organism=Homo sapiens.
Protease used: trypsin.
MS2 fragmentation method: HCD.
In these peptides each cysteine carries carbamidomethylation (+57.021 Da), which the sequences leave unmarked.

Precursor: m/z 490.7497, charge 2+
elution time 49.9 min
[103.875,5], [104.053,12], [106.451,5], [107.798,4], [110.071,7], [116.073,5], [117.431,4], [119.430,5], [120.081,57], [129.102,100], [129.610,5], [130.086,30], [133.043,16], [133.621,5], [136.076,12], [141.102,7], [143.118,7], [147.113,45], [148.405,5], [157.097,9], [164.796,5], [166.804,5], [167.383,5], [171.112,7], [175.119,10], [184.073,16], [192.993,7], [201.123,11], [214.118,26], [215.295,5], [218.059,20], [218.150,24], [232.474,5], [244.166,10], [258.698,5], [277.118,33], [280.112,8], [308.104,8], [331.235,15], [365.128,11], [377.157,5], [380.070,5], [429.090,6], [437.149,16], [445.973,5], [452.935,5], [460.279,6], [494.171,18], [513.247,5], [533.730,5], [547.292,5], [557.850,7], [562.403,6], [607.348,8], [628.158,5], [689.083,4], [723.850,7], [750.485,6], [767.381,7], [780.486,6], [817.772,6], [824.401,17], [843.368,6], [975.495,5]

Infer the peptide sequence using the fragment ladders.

The neutral mass of the precursor (m/z 490.7497, 2+) is 979.485 Da.

We read the y series from the C-terminus, starting from water plus a proton (19.018):
y1 147.113: +128.095 = K
y2 218.150: +71.037 = A
y3 331.235: +113.085 = L/I
y4 460.279: +129.044 = E
y5 607.348: +147.069 = F
y6 767.381: +160.033 = C(+57.02)
y7 824.401: +57.020 = G
What remains between the final y ion and the whole peptide (MH+)? 156.09 = a gap (could be R, or G + V, in either order)

b series read N-terminus first; origin at a proton (1.007):
b? 157.097: +156.090 = a gap (could be R, or G + V, in either order)
b? 214.118: +57.021 = G

Reading, N- to C-terminus: [156.090]GCFELAK (unresolved stretches are given as masses). Any L could be I.

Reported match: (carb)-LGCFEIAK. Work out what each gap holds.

156.090 = (carb)-L (calculated 156.090)
Peptide mass: 979.480 Da (calculated).

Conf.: 99%
Ions assigned:
imm. F: 120.081
a(1): 129.102
y(1)-NH3: 130.086
imm. C(cam): 133.043
y(1): 147.113
b(1): 157.097
y(2)-NH3: 201.123
b(2): 214.118
internal GC: 218.059
y(2): 218.150
internal FE: 277.118
y(3): 331.235
internal GCF: 365.128
internal CFE: 437.149
y(4): 460.279
internal GCFE: 494.171
y(5): 607.348
y(6): 767.381
y(7): 824.401